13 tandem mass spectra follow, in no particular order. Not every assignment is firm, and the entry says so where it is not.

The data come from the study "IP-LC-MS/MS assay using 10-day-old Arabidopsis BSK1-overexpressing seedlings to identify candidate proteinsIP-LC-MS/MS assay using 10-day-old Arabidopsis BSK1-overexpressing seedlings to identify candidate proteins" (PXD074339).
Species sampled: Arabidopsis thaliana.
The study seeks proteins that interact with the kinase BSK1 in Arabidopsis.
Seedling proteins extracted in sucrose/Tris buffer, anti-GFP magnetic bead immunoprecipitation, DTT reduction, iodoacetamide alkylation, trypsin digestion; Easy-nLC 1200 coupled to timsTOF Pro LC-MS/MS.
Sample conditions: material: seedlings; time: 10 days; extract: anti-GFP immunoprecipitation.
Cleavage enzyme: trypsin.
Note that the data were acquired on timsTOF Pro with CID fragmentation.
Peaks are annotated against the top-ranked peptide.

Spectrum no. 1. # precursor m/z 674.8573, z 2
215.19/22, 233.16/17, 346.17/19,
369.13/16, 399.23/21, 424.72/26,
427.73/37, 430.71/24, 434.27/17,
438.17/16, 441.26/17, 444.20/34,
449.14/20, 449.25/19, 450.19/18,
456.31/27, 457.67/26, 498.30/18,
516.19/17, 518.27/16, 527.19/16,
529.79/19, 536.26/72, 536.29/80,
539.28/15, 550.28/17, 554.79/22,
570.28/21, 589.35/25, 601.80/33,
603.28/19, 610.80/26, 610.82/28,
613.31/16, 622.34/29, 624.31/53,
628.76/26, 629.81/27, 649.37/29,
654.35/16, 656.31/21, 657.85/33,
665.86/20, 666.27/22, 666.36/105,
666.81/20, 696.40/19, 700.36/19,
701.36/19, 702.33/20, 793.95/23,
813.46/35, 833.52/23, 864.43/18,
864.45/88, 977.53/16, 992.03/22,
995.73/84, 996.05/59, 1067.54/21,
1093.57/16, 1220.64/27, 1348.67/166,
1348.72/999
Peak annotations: 536.26 = y5+ | 864.45 = y8+ | 977.53 = y9+ | 1220.64 = y11+ | 610.80 = y11++ | 700.36 = b6+ | 813.46 = b7+ | 601.80 = b11++ | 518.27 = y5-H2O+ | 665.86 = precursor-H2O++
ID: KQDISQISSNTK (90%)
Monoisotopic mass: 1347.6994 Da | Cleavages seen: 6 of 11 | Order not fixed by the main ion series: Q2-D3, S5-Q6, S8-T11

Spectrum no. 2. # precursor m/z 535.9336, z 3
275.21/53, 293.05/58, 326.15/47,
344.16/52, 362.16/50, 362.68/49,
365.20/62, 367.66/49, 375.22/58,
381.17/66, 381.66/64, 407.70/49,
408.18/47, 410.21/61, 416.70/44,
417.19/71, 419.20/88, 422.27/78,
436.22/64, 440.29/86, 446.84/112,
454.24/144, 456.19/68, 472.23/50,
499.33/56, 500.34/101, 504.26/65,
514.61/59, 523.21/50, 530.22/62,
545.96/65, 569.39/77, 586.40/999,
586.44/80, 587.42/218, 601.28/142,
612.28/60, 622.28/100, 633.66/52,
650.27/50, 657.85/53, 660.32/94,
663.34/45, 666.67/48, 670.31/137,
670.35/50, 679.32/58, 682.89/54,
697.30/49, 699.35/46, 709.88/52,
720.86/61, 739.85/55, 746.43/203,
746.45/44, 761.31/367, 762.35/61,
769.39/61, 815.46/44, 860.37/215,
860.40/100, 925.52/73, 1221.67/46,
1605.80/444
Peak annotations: 275.21 = y2+ | 586.40 = y5+ | 746.43 = y6+ | 454.24 = b4+ | 601.28 = b5+ | 761.31 = b6+ | 860.37 = b7+ | 365.20 = y6-NH3++ | 436.22 = b4-H2O+ | 514.61 = precursor-CH4SO+++ | 1605.80 = precursor+ | 440.29 = int(PTLK) | 472.23 = int(C[Carbamidomethyl]PTL)
ID: [Gln->pyro-Glu]-QVDKM[Oxidation]C[Carbamidomethyl]VC[Carbamidomethyl]PTLKK (90%)
Monoisotopic mass: 1604.7725 Da | Cleavages seen: 6 of 12 | Order not fixed by the main ion series: Q1-K4, P9-L11

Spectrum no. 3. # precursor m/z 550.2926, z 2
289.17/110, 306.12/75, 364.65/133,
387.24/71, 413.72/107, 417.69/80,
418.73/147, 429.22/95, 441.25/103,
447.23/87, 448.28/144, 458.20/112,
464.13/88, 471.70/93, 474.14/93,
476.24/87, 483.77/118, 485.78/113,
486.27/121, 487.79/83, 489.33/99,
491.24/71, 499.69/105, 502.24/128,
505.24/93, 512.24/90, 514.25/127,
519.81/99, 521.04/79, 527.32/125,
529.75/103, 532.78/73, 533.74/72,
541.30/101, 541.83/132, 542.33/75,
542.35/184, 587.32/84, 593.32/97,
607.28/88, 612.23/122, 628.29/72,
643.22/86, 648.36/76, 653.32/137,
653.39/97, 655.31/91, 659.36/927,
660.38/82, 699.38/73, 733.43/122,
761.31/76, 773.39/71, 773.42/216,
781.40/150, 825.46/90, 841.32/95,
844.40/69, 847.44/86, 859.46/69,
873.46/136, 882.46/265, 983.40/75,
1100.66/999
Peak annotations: 773.39 = y7+ | 441.25 = b4+ | 653.32 = b6+ | 541.30 = precursor-H2O++
ID: VQVNPDGSRK (90%)
Monoisotopic mass: 1098.5782 Da | Cleavages seen: 3 of 9 | Order not fixed by the main ion series: V1-V3, P5-D6, G7-K10

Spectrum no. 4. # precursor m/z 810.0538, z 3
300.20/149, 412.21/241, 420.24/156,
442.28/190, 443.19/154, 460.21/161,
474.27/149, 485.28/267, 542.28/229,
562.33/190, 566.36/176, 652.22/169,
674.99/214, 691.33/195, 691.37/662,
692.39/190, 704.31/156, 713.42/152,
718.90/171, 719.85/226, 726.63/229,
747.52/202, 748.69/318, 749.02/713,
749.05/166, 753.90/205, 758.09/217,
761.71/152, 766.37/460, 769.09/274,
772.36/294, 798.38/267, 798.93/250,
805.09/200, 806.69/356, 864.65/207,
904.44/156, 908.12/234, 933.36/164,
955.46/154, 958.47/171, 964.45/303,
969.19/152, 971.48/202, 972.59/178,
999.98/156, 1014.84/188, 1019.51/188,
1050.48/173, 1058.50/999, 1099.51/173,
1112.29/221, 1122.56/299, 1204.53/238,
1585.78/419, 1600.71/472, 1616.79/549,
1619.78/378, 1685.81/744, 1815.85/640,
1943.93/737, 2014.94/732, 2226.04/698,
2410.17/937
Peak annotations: 562.33 = y5+ | 691.37 = y6+ | 691.33 = y12++ | 719.85 = y13++ | 1585.78 = y14+ | 1815.85 = y16+ | 1943.93 = y17+ | 2014.94 = y18+ | 1058.50 = y19++ | 748.69 = y20+++ | 485.28 = b5+ | 2226.04 = y20-H2O+ | 749.02 = y20+++ isotope
ID: LAQTAQETFGDFEEAVEKDATK (90%)
Monoisotopic mass: 2427.1442 Da | Cleavages seen: 10 of 21 | Order not fixed by the main ion series: L1-A2, E7-T8, D11-V16, K18-K22

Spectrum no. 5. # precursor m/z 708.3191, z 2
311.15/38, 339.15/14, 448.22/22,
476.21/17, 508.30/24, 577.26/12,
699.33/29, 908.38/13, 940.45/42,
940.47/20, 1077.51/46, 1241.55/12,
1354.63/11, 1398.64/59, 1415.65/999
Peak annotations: 940.45 = y8+ | 1077.51 = y9+ | 476.21 = b5+ | 577.26 = b6+ | 699.33 = precursor-H2O++
ID: SGGHHTSEDYAVR (90%)
Monoisotopic mass: 1414.6226 Da | Cleavages seen: 3 of 12 | Order not fixed by the main ion series: S1-H4, S7-R13

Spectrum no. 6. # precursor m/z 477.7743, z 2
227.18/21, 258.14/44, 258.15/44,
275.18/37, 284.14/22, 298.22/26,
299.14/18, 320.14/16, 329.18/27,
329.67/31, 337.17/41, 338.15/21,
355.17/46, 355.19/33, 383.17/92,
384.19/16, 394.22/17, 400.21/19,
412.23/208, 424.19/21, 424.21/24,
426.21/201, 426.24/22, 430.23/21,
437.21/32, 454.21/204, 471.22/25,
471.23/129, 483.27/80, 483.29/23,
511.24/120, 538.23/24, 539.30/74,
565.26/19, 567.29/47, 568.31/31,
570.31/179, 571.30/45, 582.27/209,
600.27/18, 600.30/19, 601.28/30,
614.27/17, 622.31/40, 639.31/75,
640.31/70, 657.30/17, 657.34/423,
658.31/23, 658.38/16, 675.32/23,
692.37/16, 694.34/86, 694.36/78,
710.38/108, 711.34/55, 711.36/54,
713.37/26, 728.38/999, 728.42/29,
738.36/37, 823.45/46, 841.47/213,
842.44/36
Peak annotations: 275.18 = y2+ | 412.23 = y3+ | 483.27 = y4+ | 570.31 = y5+ | 657.34 = y6+ | 329.18 = y6++ | 728.38 = y7+ | 841.47 = y8+ | 227.18 = b2+ | 298.22 = b3+ | 258.14 = y2-NH3+ | 639.31 = y6-H2O+ | 640.31 = y6-NH3+ | 711.34 = y7-NH3+ | 823.45 = y8-H2O+ | 383.17 = int(SSAH)
ID: LLASSAHQK (99%)
Monoisotopic mass: 953.5294 Da | Cleavages seen: 7 of 8 | Order not fixed by the main ion series: Q8-K9

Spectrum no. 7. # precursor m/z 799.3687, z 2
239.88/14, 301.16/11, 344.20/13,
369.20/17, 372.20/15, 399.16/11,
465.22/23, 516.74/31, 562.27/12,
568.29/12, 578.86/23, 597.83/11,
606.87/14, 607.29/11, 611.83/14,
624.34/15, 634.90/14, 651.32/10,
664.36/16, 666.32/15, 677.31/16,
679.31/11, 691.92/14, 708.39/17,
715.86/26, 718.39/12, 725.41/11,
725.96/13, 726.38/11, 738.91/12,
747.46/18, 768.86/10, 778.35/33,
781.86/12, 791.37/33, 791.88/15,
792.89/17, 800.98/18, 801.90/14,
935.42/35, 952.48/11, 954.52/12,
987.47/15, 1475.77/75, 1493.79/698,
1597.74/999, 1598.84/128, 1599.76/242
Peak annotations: 778.35 = y6+ | 372.20 = b3+ | 935.42 = b8+
ID: NTRYDAVDDLEMR (90%)
Monoisotopic mass: 1596.7202 Da | Cleavages seen: 3 of 12 | Order not fixed by the main ion series: N1-R3, Y4-V7, D9-R13

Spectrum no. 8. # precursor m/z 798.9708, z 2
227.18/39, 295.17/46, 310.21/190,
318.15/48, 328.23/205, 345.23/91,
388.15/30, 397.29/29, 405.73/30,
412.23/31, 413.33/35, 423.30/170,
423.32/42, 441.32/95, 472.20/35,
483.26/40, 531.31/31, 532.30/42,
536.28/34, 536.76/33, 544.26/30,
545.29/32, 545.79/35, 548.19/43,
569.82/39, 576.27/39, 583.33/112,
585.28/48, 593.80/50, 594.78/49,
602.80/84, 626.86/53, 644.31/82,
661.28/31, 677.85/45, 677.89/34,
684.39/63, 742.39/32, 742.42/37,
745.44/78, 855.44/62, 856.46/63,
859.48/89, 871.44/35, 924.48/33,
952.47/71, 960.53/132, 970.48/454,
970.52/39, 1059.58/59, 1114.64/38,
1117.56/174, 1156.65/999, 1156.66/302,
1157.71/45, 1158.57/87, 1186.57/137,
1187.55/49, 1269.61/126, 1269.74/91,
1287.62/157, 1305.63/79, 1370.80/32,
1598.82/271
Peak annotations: 345.23 = y3+ | 745.44 = y7+ | 859.48 = y8+ | 960.53 = y9+ | 1059.58 = y10+ | 1156.65 = y11+ | 1269.74 = y12+ | 1370.80 = y13+ | 742.42 = y14++ | 227.18 = b2+ | 328.23 = b3+ | 441.32 = b4+ | 569.82 = y11-H2O++ | 626.86 = y12-NH3++ | 310.21 = b3-H2O+ | 423.30 = b4-H2O+
ID: IITLPVTNTIADGLR (99%)
Monoisotopic mass: 1595.9247 Da | Cleavages seen: 9 of 14 | Order not fixed by the main ion series: T9-D12, G13-R15

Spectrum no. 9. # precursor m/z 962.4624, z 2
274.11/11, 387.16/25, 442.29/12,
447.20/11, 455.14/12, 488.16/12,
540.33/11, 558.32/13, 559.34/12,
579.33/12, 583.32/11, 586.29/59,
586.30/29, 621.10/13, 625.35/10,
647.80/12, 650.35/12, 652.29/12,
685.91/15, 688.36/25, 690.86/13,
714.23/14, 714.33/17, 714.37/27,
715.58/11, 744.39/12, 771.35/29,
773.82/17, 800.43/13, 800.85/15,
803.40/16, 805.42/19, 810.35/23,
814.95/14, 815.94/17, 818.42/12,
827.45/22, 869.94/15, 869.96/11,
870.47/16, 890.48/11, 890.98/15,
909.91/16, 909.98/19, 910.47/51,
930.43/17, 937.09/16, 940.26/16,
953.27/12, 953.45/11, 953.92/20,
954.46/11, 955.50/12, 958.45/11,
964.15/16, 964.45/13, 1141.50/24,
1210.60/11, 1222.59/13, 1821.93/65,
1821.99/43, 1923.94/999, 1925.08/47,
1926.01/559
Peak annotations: 688.36 = y7+ | 803.40 = y8+ | 1210.60 = y11+ | 387.16 = b4+ | 586.29 = b6+ | 714.33 = b7+ | 827.45 = b8+ | 953.45 = precursor-H2O++ | 1923.94 = precursor+
ID: ADAEKAQLYMDGAQIDGK (90%)
Monoisotopic mass: 1922.9044 Da | Cleavages seen: 6 of 17 | Order not fixed by the main ion series: A1-E4, K5-A6, Y9-M10, G12-K18

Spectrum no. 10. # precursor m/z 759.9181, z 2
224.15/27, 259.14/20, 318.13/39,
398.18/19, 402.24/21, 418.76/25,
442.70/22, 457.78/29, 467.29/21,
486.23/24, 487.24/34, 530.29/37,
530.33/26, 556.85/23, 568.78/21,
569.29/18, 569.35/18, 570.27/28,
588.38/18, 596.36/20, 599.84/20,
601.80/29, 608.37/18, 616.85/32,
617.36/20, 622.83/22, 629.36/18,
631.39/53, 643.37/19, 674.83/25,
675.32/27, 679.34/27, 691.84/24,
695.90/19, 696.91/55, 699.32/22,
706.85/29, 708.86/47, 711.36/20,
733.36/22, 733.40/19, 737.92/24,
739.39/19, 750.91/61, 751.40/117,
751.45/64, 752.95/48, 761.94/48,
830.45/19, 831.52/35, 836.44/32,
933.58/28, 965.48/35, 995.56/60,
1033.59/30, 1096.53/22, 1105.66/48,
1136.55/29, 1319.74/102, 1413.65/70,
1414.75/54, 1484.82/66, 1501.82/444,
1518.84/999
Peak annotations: 402.24 = y3+ | 530.33 = y4+ | 631.39 = y5+ | 831.52 = y7+ | 1033.59 = y9+ | 616.85 = y11++ | 1319.74 = y12+ | 695.90 = y13++ | 486.23 = b5+ | 457.78 = y8-H2O++ | 259.14 = a3+ | 750.91 = precursor-H2O++ | 751.40 = precursor-NH3++
ID: QASQATTSITKLNR (99%)
Monoisotopic mass: 1517.8162 Da | Cleavages seen: 8 of 13 | Order not fixed by the main ion series: Q4-A5, S8-I9, L12-R14

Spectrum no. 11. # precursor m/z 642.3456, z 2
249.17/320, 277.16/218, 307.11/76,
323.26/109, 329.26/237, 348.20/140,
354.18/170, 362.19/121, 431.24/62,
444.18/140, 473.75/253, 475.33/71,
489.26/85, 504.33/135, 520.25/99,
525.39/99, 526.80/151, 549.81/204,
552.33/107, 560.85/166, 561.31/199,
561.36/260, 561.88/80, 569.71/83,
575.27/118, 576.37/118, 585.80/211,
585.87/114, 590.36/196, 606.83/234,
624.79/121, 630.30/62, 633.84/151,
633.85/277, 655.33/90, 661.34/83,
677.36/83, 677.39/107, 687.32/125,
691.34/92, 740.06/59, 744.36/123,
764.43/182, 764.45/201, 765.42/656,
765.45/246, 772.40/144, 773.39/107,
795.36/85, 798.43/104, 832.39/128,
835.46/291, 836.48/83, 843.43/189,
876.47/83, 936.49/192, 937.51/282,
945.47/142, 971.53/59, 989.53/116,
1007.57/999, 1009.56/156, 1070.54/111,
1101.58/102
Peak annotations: 475.33 = y4+ | 590.36 = y5+ | 677.39 = y6+ | 764.43 = y7+ | 835.46 = y8+ | 348.20 = b3+ | 989.53 = y10-H2O+ | 249.17 = a2+ | 633.84 = precursor-NH3++
ID: YLATASSDKTVK (90%)
Monoisotopic mass: 1282.6769 Da | Cleavages seen: 6 of 11 | Order not fixed by the main ion series: Y1-A3, K9-K12

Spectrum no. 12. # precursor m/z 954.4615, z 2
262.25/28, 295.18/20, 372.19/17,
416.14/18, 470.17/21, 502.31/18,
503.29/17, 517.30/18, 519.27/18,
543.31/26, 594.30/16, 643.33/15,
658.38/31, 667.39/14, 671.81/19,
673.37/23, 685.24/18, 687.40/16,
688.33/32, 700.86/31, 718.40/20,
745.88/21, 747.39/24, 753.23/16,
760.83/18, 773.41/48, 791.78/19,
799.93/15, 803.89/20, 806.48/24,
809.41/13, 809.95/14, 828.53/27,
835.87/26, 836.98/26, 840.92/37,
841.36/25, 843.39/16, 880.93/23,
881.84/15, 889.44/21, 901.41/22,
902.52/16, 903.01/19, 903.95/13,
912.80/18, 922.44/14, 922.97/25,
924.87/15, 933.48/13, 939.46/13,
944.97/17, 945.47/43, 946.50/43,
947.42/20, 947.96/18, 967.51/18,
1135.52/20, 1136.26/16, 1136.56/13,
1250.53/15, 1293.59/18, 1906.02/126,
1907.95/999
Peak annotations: 502.31 = y4+ | 747.39 = y6+ | 1135.52 = y9+ | 1250.53 = y10+ | 803.89 = y13++ | 658.38 = b6+ | 773.41 = b7+ | 372.19 = y3-NH3+ | 945.47 = precursor-H2O++
ID: LSTKEVDEQMMNIQNK (90%)
Monoisotopic mass: 1906.9128 Da | Cleavages seen: 5 of 15 | Order not fixed by the main ion series: L1-T3, K4-V6, E8-M10, M11-N12, I13-K16

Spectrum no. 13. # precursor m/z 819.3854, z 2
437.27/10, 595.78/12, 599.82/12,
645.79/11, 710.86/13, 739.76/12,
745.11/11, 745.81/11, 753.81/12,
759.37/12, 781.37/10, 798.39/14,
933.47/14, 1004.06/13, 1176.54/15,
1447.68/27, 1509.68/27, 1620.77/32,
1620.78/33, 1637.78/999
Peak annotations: 1176.54 = y9+ | 1509.68 = y12+
ID: KFADNEDLQSEWR (60%)